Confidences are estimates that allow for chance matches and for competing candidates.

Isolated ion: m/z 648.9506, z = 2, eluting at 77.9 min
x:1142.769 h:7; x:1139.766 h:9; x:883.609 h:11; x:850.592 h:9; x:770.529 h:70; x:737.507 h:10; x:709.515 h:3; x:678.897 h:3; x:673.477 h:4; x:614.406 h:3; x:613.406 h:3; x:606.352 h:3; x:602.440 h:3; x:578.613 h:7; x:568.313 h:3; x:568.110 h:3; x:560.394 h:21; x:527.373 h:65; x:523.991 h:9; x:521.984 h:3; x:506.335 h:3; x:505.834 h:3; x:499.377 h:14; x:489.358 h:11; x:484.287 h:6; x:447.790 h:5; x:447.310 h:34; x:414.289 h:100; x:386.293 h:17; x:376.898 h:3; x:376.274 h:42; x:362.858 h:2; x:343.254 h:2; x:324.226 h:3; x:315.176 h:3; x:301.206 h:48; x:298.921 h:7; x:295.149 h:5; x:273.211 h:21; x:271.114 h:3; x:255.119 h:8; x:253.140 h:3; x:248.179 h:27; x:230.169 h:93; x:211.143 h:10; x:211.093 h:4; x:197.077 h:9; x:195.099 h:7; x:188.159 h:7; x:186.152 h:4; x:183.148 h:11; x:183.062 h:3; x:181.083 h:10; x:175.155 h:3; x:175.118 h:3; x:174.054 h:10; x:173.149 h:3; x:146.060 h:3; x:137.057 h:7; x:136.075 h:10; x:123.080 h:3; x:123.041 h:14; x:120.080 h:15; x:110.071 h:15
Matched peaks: int LP-CO = 183.148 | int LP = 211.143 | intact tag = 230.169 | a1 = 273.211 | b1 = 301.206 | int LLP = 324.226 | y1 = 376.274 | a2 = 386.293 | b2 = 414.289 | y2 = 447.310 | a3 = 499.377 | b3 = 527.373 | y3 = 560.394 | y4 = 673.477 | a5 = 709.515 | b5 = 737.507 | y5 = 770.529 | b6 = 850.592 | y6 = 883.609
Peptide call: [TMT6plex]-ALLPILAK[TMT6plex]
Reliability: high, 99%
Chemical formula: C57[13C]8H115N11[15N]2O13 | Monoisotopic mass: 1295.8946 Da | Mass error: -6.2 ppm | Matched intensity: 68% | Bond coverage: 7 of 7 | Observed mass: 1295.887 Da | Residues the ladder does not order: none

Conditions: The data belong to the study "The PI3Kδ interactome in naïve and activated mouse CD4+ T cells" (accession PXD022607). Source species: Mus musculus. Proteolysis was carried out with trypsin. The instrument was Q Exactive Plus, and the fragmentation method was HCD.